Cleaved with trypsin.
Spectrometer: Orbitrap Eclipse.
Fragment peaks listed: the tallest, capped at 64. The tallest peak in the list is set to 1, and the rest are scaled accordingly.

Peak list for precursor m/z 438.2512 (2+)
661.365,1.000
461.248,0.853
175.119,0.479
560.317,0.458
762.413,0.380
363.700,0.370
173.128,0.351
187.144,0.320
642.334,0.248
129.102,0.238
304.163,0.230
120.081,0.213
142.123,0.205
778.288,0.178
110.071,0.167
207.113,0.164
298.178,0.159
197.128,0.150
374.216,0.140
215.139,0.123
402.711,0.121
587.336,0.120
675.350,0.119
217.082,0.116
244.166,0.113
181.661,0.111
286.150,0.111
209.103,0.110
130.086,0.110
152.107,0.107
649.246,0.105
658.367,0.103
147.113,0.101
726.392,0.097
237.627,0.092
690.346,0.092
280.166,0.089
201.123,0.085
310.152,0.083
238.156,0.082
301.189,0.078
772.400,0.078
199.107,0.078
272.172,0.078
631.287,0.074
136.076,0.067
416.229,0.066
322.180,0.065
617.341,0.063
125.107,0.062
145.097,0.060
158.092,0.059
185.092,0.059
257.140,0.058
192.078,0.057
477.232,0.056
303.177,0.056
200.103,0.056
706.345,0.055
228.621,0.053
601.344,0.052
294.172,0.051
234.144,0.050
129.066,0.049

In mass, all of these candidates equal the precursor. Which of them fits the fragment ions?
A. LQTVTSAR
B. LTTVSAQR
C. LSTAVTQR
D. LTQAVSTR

Pick B, LTTVSAQR. How many b and y ions match? 2 for A, 8 for B, 4 for C and 4 for D.

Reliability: secure
Labelled peaks:
- 175.119: y1 +R
- 303.177: y2 +Q
- 374.216: y3 +A
- 461.248: y4 +S
- 560.317: y5 +V
- 661.365: y6 +T
- 762.413: y7 +T
- 215.139: b2 +LT
- 158.092: y1-NH3
- 286.150: y2-NH3
- 322.180: y6-H2O²⁺
- 197.128: b2-H2O
- 298.178: b3-H2O
- 187.144: a2
- 173.128: internal TV-CO
- 200.103: internal AQ
- 201.123: internal TV